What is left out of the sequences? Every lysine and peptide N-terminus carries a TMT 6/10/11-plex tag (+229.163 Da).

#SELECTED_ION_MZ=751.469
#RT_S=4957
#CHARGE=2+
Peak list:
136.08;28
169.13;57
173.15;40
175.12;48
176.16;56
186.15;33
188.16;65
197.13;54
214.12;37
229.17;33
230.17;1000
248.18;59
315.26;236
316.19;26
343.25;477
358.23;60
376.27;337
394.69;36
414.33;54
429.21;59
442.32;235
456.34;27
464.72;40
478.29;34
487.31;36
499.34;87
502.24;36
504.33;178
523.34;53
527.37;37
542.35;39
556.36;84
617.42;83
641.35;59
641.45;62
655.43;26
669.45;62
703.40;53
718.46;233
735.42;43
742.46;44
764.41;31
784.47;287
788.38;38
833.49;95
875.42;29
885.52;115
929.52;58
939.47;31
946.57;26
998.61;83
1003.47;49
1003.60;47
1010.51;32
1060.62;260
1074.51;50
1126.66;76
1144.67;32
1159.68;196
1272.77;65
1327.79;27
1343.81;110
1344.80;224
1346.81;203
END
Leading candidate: LVGGLDTLQK
Chance of being right: 99%
Competing matches: n/a
Mods: only the fixed ones
Chemical formula: C62[13C]8H122N14[15N]2O19
Calculated monoisotopic mass: 1500.9281 Da
Matched intensity: 68%
Bonds covered: 9 of 9
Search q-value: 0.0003
Source protein: RING-type E3 ubiquitin transferase (CYC4, Q7K231)
Protein positions: 400-409
Taxon: Drosophila melanogaster
Precursor neutral mass: 1500.923 Da
Peak assignments: 214.12 is int VGG | 230.17 is whole tag | 315.26 is a1+ | 343.25 is b1+ | 376.27 is y1+ | 414.33 is a2+ | 442.32 is b2+ | 487.31 is y2-NH3+ | 499.34 is b3+ | 504.33 is y2+ | 556.36 is b4+ | 617.42 is y3+ | 641.45 is a5+ | 669.45 is b5+ | 718.46 is y4+ | 742.46 is prec-H2O++ | 784.47 is b6+ | 833.49 is y5+ | 885.52 is b7+ | 946.57 is y6+ | 998.61 is b8+ | 1003.60 is y7+ | 1060.62 is y8+ | 1126.66 is b9+ | 1159.68 is y9+

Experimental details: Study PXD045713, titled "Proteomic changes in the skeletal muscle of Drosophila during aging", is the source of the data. Sample organism: Drosophila melanogaster. Conditions of this sample: run type: fraction series; strain: w1118; material: thorax (skeletal muscle), male; mixed conditions: age 1 week and 8 weeks; fraction: 4. Digested with trypsin. How were the spectra acquired? On Orbitrap Fusion, using HCD.